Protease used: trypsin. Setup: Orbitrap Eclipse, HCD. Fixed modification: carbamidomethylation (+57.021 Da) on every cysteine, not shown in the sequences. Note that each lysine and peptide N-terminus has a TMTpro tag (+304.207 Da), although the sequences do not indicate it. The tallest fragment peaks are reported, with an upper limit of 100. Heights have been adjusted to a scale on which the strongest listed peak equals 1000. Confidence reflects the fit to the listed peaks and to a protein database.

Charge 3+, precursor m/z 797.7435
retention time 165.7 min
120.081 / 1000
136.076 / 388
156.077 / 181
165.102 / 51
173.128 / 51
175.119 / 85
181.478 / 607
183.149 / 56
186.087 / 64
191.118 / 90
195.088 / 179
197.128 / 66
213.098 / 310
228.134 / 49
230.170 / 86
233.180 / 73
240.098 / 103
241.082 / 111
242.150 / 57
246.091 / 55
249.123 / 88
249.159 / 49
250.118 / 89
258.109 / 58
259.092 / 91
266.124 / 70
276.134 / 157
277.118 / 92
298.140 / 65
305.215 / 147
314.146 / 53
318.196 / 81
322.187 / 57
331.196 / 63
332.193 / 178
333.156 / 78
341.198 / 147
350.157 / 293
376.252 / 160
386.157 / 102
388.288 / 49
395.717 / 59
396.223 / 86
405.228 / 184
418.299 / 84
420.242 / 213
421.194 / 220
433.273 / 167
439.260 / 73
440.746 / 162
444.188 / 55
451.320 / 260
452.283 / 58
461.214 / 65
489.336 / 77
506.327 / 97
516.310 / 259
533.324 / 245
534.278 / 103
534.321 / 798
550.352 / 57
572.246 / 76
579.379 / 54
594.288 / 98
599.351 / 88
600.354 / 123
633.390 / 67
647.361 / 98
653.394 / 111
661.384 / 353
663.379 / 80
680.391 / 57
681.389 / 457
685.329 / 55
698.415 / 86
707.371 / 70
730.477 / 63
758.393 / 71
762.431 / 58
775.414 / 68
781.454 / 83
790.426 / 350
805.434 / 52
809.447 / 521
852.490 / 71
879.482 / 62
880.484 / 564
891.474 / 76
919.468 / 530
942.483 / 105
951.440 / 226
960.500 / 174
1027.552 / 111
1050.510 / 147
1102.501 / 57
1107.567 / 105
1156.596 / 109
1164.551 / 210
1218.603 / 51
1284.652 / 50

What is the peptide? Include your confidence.
  AGTFQAFEQFGQQLLAHGH (secure)

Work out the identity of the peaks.
120.081 is Imm-F | 156.077 is y1 | 186.087 is internal GQ | 195.088 is y2-H2O | 213.098 is y2 | 240.098 is internal EQ-H2O | 242.150 is internal QL | 249.123 is internal TF | 258.109 is internal EQ | 266.124 is internal AHG | 276.134 is internal FQ | 277.118 is internal FE | 305.215 is whole tag | 314.146 is internal GQQ | 322.187 is internal LAH | 333.156 is internal QFG | 350.157 is y3 | 376.252 is b1 | 421.194 is y4 | 433.273 is b2 | 461.214 is internal QFGQ | 506.327 is a3 | 516.310 is b3-H2O | 534.278 is y5 | 534.321 is b3 | 647.361 is y6 | 653.394 is a4 | 663.379 is b4-H2O | 681.389 is b4 | 758.393 is y7-NH3 | 775.414 is y7 | 781.454 is a5 | 809.447 is b5 | 852.490 is a6 | 880.484 is b6 | 960.500 is y9 | 1027.552 is b7 | 1107.567 is y10 | 1156.596 is b8 | 1218.603 is y11-NH3 | 1284.652 is b9

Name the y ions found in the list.
y1, y2, y3, y4, y5, y6, y7, y9 and y10.

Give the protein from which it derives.
Spectrin alpha chain, non-erythrocytic 1 (SPTAN1, Q13813, Homo sapiens), residues 1392 to 1410; number of other genes with the same peptide: 1.

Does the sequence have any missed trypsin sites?
It has none.

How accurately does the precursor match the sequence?
Calc. m/z 797.7437, error -0.2 ppm.